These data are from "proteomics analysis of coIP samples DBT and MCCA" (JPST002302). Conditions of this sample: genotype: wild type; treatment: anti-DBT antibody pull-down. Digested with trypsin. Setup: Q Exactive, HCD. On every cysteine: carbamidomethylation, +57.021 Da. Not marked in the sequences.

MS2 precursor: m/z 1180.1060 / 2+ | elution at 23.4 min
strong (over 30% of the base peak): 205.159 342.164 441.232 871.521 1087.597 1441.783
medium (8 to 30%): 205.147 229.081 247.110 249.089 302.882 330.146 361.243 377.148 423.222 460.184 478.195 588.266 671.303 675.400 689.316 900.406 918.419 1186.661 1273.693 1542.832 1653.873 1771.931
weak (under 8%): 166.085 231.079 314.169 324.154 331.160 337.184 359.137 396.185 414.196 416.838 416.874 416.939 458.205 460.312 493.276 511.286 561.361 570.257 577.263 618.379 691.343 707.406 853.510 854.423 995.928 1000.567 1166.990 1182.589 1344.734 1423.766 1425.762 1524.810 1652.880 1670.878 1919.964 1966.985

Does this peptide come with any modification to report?
Yes - acetylation on the N-terminus and oxidation on M5.

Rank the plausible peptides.
[Acetyl]-ADIVM[Oxidation]TQTPASVSEPVGGTVTIK
Confidence: 0.99
Close rivals: none close

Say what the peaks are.
229.081 → b2
231.079 → M[Oxidation]T-H2O internal
247.110 → VM[Oxidation] internal
249.089 → M[Oxidation]T internal
314.169 → a3
324.154 → b3-H2O
331.160 → TQT internal
342.164 → b3
359.137 → M[Oxidation]TQ-H2O internal
361.243 → y3
377.148 → M[Oxidation]TQ internal
423.222 → b4-H2O
441.232 → b4
460.312 → y4
478.195 → M[Oxidation]TQT internal
511.286 → PVGGTV internal
561.361 → y5
570.257 → b5-H2O
588.266 → b5
618.379 → y6
671.303 → b6-H2O
675.400 → y7
689.316 → b6
853.510 → y9-H2O
854.423 → b8-CH4SO
871.521 → y9
900.406 → b8-H2O
918.419 → b8
1000.567 → y10
1087.597 → y11
1186.661 → y12
1273.693 → y13
1344.734 → y14
1423.766 → y15-H2O
1441.783 → y15
1524.810 → y16-H2O
1542.832 → y16
1652.880 → y17-H2O
1653.873 → y17-NH3
1670.878 → y17
1771.931 → y18

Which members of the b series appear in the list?
b2, b3, b4, b5, b6 and b8.

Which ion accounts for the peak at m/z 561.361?
m/z 561.361 is identified as y5, representing the last 5 residues (TVTIK), charge 1+.

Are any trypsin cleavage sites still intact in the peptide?
There are none.

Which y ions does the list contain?
y3, y4, y5, y6, y7, y9, y10, y11, y12, y13, y14, y15, y16, y17 and y18.